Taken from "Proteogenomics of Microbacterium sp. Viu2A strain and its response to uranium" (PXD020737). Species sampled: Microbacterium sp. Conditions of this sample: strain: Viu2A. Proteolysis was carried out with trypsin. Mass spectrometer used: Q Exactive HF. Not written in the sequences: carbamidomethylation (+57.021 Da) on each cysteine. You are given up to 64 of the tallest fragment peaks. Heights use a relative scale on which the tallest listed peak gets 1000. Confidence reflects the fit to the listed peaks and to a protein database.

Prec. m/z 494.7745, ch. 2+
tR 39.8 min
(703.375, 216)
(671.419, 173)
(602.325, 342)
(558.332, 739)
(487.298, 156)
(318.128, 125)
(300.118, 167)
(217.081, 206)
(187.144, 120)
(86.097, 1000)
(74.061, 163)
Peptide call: TDTLGAGVVR
Estimated probability: 90%
Also possible: none
Calculated monoisotopic mass: 987.5349 Da | Error: -0.5 ppm | Explained intensity: 76% | Bonds covered: 3 of 9 | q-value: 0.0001 | Protein match: Galactose-1-phosphate uridylyltransferase (galT, A0A4Y4BC72) | Position in protein: 29-38 | Neutral mass: 987.534 Da | Stretches of unproven order: T1-D2, G5-R10
What each peak is:
* 558.33 = y6
* 671.42 = y7
* 217.08 = b2
* 318.13 = b3
* 300.12 = b3-H2O
* 74.06 = a1
* 86.10 = immonium L/I